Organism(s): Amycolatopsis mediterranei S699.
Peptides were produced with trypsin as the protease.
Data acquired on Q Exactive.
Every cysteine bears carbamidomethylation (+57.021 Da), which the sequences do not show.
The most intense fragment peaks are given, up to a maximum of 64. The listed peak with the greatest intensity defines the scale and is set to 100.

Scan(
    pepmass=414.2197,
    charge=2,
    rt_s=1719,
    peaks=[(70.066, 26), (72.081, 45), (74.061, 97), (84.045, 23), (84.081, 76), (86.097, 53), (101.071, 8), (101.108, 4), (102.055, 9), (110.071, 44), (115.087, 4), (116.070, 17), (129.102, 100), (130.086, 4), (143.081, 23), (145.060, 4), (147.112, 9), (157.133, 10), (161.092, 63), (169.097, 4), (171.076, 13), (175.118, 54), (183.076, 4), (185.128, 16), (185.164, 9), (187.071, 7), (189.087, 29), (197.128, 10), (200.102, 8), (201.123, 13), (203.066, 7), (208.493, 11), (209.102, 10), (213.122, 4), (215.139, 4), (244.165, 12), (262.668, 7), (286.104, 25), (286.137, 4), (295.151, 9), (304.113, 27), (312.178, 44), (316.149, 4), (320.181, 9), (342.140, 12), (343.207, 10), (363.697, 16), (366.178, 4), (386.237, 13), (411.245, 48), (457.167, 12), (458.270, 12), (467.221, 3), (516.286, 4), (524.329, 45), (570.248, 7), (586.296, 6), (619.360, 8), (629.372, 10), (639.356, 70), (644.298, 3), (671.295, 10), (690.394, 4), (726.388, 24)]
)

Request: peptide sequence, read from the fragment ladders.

The precursor's neutral mass is 826.425 Da, given m/z 414.2197 and charge 2+.

y fragments, read from the C-terminus, starting with one water and one proton (19.018):
y1 175.118: +156.100 = R
y2 312.178: +137.060 = H
y3 411.245: +99.067 = V
y4 524.329: +113.084 = L/I
y5 639.356: +115.027 = D
y6 726.388: +87.032 = S
From the final y ion to the whole peptide (MH+): 101.04 = T

Reading the b ions from the N-terminus, with a proton (1.007) as the start:
b2 189.087: +188.080 = a gap (could be G + M, or S + T, in either order)
b3 304.113: +115.026 = D

With a calculated mass of 826.430 Da, TSDLVHR is the matched peptide. The steps do not tell L from I, so the letters chosen there are not shown by the ladders.

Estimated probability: 0.90
Peak labels:
* 175.118 = y1
* 312.178 = y2
* 411.245 = y3
* 524.329 = y4
* 262.668 = y4²⁺
* 639.356 = y5
* 320.181 = y5²⁺
* 726.388 = y6
* 363.697 = y6²⁺
* 189.087 = b2
* 304.113 = b3
* 295.151 = y2-NH3
* 171.076 = b2-H2O
* 286.104 = b3-H2O
* 74.061 = a1
* 161.092 = a2
* 203.066 = int(SD)
* 316.149 = int(SDL)
* 72.081 = imm V
* 86.097 = imm L/I
* 110.071 = imm H